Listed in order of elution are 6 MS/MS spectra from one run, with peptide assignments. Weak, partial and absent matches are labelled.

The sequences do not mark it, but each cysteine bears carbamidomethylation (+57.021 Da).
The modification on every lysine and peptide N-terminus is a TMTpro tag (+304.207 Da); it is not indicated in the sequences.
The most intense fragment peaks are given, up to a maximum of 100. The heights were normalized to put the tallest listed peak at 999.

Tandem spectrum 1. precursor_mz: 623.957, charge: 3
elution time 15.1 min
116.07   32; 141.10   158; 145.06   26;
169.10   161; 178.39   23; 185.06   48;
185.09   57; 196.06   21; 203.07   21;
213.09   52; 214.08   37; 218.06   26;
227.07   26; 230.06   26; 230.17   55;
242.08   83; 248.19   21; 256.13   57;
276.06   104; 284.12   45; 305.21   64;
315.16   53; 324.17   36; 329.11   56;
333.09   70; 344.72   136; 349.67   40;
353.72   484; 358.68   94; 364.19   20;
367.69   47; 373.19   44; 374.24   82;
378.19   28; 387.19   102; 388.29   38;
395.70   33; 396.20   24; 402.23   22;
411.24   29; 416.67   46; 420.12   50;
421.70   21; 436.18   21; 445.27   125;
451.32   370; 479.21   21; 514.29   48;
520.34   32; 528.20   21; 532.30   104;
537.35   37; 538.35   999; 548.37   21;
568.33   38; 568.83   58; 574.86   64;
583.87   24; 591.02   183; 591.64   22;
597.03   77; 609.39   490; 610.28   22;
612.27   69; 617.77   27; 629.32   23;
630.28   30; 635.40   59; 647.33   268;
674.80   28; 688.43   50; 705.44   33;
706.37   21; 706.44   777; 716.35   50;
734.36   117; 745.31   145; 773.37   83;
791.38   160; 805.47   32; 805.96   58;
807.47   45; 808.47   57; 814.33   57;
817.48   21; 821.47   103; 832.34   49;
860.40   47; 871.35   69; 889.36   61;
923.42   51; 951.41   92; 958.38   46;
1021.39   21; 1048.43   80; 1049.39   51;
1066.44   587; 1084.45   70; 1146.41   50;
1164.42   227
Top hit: S[Phospho]ASDSGCDPASK (99%)
Peak annotations:
mz,ion
538.35,y2
706.44,y4
1066.44,b8-98
609.39,y3
353.72,y4^2
451.32,y1
647.33,b4-98
1164.42,b8
169.10,internal-PA
791.38,b6-98
141.10,internal-PA-28
745.31,b4
344.72,y4-18^2
445.27,b2-98
734.36,b5-98
532.30,b3-98
276.06,internal-CD
821.47,y5
951.41,b7-98
333.09,internal-GCD
612.27,b3-18
871.35,b6-18
305.21,cleaved tag
889.36,b6
814.33,b5-18
185.09,internal-DP-28
256.13,internal-PAS
213.09,internal-DP
1049.39,b7
420.12,internal-DSGC
1146.41,b8-18
688.43,y4-18
832.34,b5
185.06,internal-SD-18
284.12,internal-DPA
520.34,y2-18
630.28,b3
411.24,y5^2
218.06,internal-GC
145.06,internal-SG
402.23,y5-18^2
1021.39,a7
203.07,internal-SD

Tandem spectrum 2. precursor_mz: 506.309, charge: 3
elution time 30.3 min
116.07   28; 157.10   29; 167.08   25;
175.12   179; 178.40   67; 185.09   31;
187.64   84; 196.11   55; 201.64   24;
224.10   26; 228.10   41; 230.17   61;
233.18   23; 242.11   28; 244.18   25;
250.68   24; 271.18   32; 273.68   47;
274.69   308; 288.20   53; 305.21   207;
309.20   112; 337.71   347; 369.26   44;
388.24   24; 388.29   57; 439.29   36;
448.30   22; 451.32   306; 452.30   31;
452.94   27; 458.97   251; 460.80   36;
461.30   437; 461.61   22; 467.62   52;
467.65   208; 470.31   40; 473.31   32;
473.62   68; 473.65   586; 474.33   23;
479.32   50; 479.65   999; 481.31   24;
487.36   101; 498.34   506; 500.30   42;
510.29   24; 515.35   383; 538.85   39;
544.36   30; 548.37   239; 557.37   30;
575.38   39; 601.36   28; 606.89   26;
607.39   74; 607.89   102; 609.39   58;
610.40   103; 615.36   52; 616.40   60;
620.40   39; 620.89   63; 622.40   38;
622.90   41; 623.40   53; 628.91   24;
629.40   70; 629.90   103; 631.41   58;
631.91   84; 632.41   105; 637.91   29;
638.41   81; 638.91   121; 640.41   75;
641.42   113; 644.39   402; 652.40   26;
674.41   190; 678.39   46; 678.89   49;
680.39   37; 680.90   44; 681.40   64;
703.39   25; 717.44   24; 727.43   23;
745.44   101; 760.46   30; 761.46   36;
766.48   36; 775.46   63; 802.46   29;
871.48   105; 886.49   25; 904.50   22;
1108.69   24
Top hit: KTT[Phospho]PILR (80%); alternatively KT[Phospho]TPILR (5%)
Positional isomers that this scan does not fully resolve.
Peak annotations (first sequence):
mz,ion
473.65,precursor-98^3
498.34,y4
461.30,b3-98^2
305.21,cleaved tag
175.12,y1
288.20,y2
615.36,b5^2
369.26,b1^2
500.30,precursor-18^3
271.18,y2-17
510.29,b3^2
481.31,y4-17

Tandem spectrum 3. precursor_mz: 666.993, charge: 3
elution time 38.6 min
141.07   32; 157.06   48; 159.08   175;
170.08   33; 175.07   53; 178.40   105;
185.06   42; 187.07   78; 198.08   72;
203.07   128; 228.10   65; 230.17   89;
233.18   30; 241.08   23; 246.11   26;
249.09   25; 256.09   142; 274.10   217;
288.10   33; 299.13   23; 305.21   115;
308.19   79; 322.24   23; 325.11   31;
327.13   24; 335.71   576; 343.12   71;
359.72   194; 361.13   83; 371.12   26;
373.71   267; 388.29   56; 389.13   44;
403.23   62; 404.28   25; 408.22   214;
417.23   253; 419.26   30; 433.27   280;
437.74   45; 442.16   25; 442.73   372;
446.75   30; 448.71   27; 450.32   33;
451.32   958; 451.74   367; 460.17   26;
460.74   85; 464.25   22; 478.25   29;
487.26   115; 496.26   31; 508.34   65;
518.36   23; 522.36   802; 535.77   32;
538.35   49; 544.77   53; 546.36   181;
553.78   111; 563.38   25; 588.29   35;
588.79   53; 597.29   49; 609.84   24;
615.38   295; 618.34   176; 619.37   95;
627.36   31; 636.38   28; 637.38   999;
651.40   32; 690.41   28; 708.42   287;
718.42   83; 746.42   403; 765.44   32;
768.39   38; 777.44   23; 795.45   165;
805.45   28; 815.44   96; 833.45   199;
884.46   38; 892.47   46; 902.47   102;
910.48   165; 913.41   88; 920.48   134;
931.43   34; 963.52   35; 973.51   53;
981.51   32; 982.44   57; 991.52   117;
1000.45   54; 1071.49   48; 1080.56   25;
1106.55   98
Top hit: QLS[Phospho]MSSADSADAK (99%)
Peak annotations:
mz,ion
637.38,y3
451.32,y1
522.36,y2
746.42,b4-98
615.38,b3-98
708.42,y4
433.27,b1
274.10,internal-SAD
833.45,b5-98
546.36,b2
159.08,internal-SA
795.45,y5
910.48,y6
256.09,internal-SAD-18
920.48,b6-98
203.07,internal-DS
991.52,b7-98
305.21,cleaved tag
1106.55,b8-98
619.37,y3-18
913.41,b5-18
361.13,internal-SSAD
187.07,internal-AD
228.10,internal-SSA-18
1000.45,b6-18
175.07,internal-SS
157.06,internal-SS-18
1071.49,b7-18
892.47,y6-18
389.13,internal-DSAD
185.06,internal-DS-18
931.43,b5
141.07,internal-SA-18
981.51,y7
690.41,y4-18
246.11,internal-SSA
777.44,y5-18
518.36,a2

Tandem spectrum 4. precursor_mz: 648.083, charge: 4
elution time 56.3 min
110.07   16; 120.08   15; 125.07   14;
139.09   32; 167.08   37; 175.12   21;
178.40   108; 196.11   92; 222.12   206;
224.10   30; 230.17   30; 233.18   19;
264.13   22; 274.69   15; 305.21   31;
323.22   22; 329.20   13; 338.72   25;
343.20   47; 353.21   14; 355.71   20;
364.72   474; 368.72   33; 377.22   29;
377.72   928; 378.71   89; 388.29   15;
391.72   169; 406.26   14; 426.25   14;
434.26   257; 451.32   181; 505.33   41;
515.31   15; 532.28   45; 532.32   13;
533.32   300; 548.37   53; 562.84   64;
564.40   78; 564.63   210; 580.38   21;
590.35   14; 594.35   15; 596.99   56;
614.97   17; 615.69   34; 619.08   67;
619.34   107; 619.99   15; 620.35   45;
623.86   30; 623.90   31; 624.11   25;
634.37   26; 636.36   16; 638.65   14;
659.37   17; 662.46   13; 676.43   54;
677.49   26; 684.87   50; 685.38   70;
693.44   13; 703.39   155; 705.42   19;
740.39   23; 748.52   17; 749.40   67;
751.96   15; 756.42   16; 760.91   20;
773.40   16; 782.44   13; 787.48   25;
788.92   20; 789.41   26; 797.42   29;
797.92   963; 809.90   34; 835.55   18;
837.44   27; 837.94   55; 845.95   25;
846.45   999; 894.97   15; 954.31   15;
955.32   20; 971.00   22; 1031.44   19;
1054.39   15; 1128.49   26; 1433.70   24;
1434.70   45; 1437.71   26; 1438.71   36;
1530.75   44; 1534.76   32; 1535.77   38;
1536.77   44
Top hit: EVTS[Phospho]PPPEEDRFQELK (99%)
Peak annotations:
mz,ion
846.45,y11^2
797.92,y10^2
533.32,b2
434.26,b1
564.63,y11^3
451.32,y1
703.39,b4-98
564.40,y2
685.38,y8^2 13C
749.40,y9^2
562.84,y6^2
596.99,y12^3
837.94,y11-17^2
684.87,y8^2
532.28,y10^3
620.35,y7^2
505.33,a2
305.21,cleaved tag
837.44,y11-18^2
634.37,b3
789.41,y10-17^2
740.39,y9-18^2
788.92,y10-18^2
894.97,y12^2
515.31,b2-18
120.08,imm(F)
406.26,a1
693.44,y3

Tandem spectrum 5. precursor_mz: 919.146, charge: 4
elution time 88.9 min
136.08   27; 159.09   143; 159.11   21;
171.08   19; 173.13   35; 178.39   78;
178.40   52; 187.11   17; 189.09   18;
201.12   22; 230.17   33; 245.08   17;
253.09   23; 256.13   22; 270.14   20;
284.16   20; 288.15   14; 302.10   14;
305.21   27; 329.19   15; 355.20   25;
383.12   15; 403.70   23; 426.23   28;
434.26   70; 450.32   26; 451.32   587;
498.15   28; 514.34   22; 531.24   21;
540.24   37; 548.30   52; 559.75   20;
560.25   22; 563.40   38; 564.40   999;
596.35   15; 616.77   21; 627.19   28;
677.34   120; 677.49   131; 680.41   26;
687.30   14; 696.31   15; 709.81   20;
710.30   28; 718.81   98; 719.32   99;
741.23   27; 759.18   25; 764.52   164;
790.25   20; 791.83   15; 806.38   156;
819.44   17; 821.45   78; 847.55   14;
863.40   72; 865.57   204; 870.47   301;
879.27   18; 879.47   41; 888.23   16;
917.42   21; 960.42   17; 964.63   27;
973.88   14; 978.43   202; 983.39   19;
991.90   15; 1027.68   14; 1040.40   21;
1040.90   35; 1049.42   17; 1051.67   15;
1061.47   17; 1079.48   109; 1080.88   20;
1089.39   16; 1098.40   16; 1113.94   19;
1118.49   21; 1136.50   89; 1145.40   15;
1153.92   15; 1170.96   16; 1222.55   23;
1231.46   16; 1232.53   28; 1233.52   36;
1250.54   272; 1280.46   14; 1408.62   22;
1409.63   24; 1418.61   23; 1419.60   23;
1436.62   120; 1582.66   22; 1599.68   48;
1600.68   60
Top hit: ENEEGDTGNWYS[Phospho]S[Phospho]DEDEGGSSVTSILK (55%); alternatively ENEEGDTGNWYS[Phospho]SDEDEGGS[Phospho]SVTSILK (20%); alternatively ENEEGDTGNWYSS[Phospho]DEDEGGS[Phospho]SVTSILK (15%)
Positional isomers that this scan does not fully resolve.
Peak annotations (first sequence):
mz,ion
564.40,y2
451.32,y1
1250.54,b9
865.57,y5
978.43,b6
764.52,y4
806.38,b4
159.09,imm(W)
677.49,y3
677.34,b3
1436.62,b10
1079.48,b7
1136.50,b8
863.40,b5
434.26,b1
1600.68,b11 13C
548.30,b2
1599.68,b11
1233.52,b9-17
173.13,internal-VT-28
1232.53,b9-18
136.08,imm(Y)
305.21,cleaved tag
964.63,y6
1409.63,a10 13C
1419.60,b10-17
1418.61,b10-18
1222.55,a9
1582.66,b11-17
201.12,internal-VT
1408.62,a10
1118.49,b8-18
159.11,internal-SV-28
270.14,internal-SVT-18
171.08,internal-TS-18
189.09,internal-TS
245.08,internal-DE
187.11,internal-SV
960.42,b6-18
1061.47,b7-18
1051.67,y7
302.10,internal-EGD
847.55,y5-18
288.15,internal-SVT

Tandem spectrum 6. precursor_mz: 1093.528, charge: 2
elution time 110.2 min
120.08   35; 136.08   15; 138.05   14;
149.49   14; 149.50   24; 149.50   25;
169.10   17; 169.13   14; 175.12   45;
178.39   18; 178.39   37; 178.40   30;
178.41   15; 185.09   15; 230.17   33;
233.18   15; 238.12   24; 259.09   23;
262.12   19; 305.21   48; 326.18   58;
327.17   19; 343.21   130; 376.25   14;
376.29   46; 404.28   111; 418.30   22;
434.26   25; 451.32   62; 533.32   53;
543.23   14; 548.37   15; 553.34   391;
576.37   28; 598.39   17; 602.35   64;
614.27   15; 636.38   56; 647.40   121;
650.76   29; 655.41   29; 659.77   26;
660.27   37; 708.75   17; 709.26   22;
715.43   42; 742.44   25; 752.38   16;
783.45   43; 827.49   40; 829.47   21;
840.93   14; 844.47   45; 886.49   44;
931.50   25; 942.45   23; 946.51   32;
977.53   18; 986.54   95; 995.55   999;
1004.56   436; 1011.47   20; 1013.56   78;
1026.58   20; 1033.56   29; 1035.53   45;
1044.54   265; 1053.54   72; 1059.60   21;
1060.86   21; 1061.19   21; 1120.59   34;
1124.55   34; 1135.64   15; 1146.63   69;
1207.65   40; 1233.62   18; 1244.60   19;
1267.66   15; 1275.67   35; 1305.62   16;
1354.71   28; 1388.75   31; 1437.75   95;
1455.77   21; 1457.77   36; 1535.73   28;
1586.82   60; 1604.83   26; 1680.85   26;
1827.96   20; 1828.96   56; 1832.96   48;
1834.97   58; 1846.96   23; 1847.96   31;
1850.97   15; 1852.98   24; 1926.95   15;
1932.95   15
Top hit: VES[Phospho]LESLYFT[Phospho]PIPAR (99%)
Peak annotations:
mz,ion
553.34,y5
1044.54,precursor-98^2
343.21,y3
404.28,b1
1146.63,y10-98
602.35,b3-98
326.18,y3-17
636.38,y6-98
533.32,b2
305.21,cleaved tag
376.29,a1
844.47,b5-98
175.12,y1
783.45,y7-98
715.43,b4-98
1207.65,b8-98
1275.67,y11-98
120.08,imm(F)
1124.55,b7-18
946.51,y8-98
1388.75,y12-98
1354.71,b9-98
1535.73,b10-98
931.50,b6-98
942.45,b5
1059.60,y9-98
1011.47,b6-18
1244.60,y10
1305.62,b8
136.08,imm(Y)

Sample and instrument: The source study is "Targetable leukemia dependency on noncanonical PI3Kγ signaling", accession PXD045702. Origin (species): Homo sapiens. The study examines the dependency of acute leukemia cells on noncanonical PI3Kγ signaling, including PAK1 as a substrate, and the effects of the PI3Kγ inhibitor eganelisib. These runs are two injections of one TMTpro-18plex multiplexed phosphopeptide-enriched sample, so the conditions are mixed within each run. Sample details: extract: phosphopeptide enrichment (Fe-NTA). Digestion enzyme: trypsin. Instrument = Orbitrap Fusion Lumos; fragmentation = HCD.